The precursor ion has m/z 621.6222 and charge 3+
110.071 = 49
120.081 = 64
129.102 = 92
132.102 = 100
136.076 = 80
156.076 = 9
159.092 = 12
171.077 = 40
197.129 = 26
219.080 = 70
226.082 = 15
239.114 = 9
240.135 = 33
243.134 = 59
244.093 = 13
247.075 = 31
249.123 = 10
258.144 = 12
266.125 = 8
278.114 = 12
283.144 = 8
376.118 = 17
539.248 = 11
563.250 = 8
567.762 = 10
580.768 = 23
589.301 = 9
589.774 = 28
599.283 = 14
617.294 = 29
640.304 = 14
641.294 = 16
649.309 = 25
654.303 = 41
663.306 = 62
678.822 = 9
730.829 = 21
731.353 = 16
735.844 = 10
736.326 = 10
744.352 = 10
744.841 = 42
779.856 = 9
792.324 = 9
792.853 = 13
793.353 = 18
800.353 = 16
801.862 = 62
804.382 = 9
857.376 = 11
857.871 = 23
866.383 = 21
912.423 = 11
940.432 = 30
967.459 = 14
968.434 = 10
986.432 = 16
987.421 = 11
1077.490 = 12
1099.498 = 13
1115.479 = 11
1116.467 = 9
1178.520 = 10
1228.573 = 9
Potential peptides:
#1 DMEKIWHHTFYNEL - high
Formula: C86H119N21O24S
Monoisotopic mass: 1861.8458 Da
Share of listed intensity explained: 68%
Cleavages seen: 10 of 13
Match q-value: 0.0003
What each peak is: 110.071 [immonium H]; 120.081 [immonium F]; 132.102 [y(1)]; 136.076 [immonium Y]; 159.092 [immonium W]; 219.080 [a(2)]; 239.114 [int(HT)]; 240.135 [int(EK-H2O)]; 243.134 [y(2)-H2O]; 244.093 [b(4)-NH3²⁺]; 247.075 [b(2)]; 249.123 [int(TF)]; 258.144 [int(EK)]; 278.114 [int(YN)]; 376.118 [b(3)]; 539.248 [b(8)²⁺]; 580.768 [b(9)-H2O²⁺]; 589.301 [a(5)]; 589.774 [b(9)²⁺]; 599.283 [b(5)-H2O]; 617.294 [b(5)]; 654.303 [b(10)-H2O²⁺]; 663.306 [b(10)²⁺]; 736.326 [b(11)-NH3²⁺]; 744.841 [b(11)²⁺]; 792.853 [b(12)-H2O²⁺]; 793.353 [b(12)-NH3²⁺]; 801.862 [b(12)²⁺]; 857.376 [b(13)-H2O²⁺]; 857.871 [b(13)-NH3²⁺]; 866.383 [b(13)²⁺]; 940.432 [b(7)]; 1077.490 [b(8)]

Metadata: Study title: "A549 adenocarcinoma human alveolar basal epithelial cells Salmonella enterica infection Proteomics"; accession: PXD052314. Species in the dataset: Escherichia coli and Homo sapiens. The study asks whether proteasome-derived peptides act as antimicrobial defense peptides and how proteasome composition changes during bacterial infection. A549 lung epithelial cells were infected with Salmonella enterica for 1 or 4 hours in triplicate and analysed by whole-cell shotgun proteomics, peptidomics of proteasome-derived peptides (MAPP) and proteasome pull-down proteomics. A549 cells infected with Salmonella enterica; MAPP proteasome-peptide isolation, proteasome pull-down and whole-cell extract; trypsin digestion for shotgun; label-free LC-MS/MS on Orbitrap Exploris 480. Experimental condition: strain: A549; material: cells. Which protease was used? None; the peptides were measured undigested. How were the spectra acquired? On Orbitrap Exploris 480, using HCD.